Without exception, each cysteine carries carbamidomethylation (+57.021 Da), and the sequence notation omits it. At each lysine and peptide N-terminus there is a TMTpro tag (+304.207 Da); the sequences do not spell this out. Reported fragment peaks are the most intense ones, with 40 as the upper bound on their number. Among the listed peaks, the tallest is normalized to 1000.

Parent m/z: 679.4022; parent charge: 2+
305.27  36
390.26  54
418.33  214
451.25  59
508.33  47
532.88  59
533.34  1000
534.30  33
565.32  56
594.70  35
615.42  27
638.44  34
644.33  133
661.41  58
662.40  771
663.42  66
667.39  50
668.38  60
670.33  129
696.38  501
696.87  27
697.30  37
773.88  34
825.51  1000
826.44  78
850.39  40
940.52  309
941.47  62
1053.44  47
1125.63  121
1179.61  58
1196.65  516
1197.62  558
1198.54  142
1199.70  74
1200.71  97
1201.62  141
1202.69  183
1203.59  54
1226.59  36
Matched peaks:
* 451.25 = y1 +K
* 508.33 = y2 +G
* 565.32 = y3 +G
* 662.40 = y4 +P
* 825.51 = y5 +Y
* 940.52 = y6 +D
* 418.33 = b1 +L
* 533.34 = b2 +D
* 696.38 = b3 +Y
* 850.39 = b5 +PG
* 644.33 = y4-H2O
* 390.26 = a1
* 668.38 = a3
* 670.33 = prec-H2O^2
* 534.30 = b2 iso1
* 663.42 = y4 iso1
* 826.44 = y5 iso1
* 941.47 = y6 iso1
Likeliest peptide: LDYPGGK
Probability: 0.99
Not ruled out: none in contention
PTMs: only the fixed ones | Theoretical neutral mass: 1356.7898 Da | Mass error: +0.0 ppm | Share of listed intensity explained: 66% | Protein's organism: Streptomyces formicae | Measured neutral mass: 1356.790 Da | Order not fixed by the main ion series: none

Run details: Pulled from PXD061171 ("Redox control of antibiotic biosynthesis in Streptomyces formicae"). Sample origin: Streptomyces formicae. Recorded for this sample: material: whole-cell biomass; medium: SFM agar; time: 5 days growth. The sample was digested using trypsin. Instrument: Orbitrap Eclipse; fragmentation: CID. Expect fragment mass errors of up to 0.5 m/z.